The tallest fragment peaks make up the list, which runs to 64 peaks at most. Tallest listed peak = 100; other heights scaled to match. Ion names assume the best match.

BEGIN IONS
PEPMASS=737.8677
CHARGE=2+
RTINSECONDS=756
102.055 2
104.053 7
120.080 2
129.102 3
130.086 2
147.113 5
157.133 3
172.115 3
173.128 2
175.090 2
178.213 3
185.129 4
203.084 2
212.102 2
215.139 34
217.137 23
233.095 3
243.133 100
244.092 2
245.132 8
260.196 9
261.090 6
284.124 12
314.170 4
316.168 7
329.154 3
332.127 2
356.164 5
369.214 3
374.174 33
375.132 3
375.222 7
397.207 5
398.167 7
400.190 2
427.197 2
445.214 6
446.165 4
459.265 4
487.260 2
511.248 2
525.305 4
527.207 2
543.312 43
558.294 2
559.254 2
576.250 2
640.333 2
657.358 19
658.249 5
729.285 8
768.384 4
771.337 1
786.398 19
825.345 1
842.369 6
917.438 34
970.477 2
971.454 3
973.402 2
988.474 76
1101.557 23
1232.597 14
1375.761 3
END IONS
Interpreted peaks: 147.113: y1 +K | 260.196: y2 +L | 375.222: y3 +D | 543.312: y5 +PA | 657.358: y6 +N | 786.398: y7 +E | 917.438: y8 +M | 988.474: y9 +A | 1101.557: y10 +I | 1232.597: y11 +M | 243.133: b2 +LE | 374.174: b3 +M | 487.260: b4 +I | 558.294: b5 +A | 129.102: y1-H2O | 130.086: y1-NH3 | 525.305: y5-H2O | 640.333: y6-NH3 | 768.384: y7-H2O | 971.454: y9-NH3 | 356.164: b3-H2O | 215.139: a2 | 459.265: a4 | 157.133: internal IA-CO | 175.090: internal AM-CO | 185.129: internal IA | 203.084: internal AM | 212.102: internal NP | 217.137: internal MI-CO | 233.095: internal EM-CO | 244.092: internal EN | 245.132: internal MI | 261.090: internal EM | 284.124: internal PAD | 316.168: internal MIA | 332.127: internal AME | 375.132: internal MEN | 397.207: internal PADL | 398.167: internal NPAD | 445.214: internal EMIA | 102.055: imm E | 104.053: imm M
Match: LEMIAMENPADLK [high, 99%]
Modified residues: none
Molecular formula: C63H107N15O21S2
Error: +0.1 ppm
Bond coverage: 10 of 12
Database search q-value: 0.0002
Observed mass: 1473.721 Da
Order not fixed by the main ion series: L1-E2, P9-A10

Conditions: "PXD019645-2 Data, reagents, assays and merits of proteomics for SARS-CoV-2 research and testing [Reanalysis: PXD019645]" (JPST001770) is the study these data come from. Cleavage enzyme: trypsin. Note that the instrument was Orbitrap Fusion Lumos.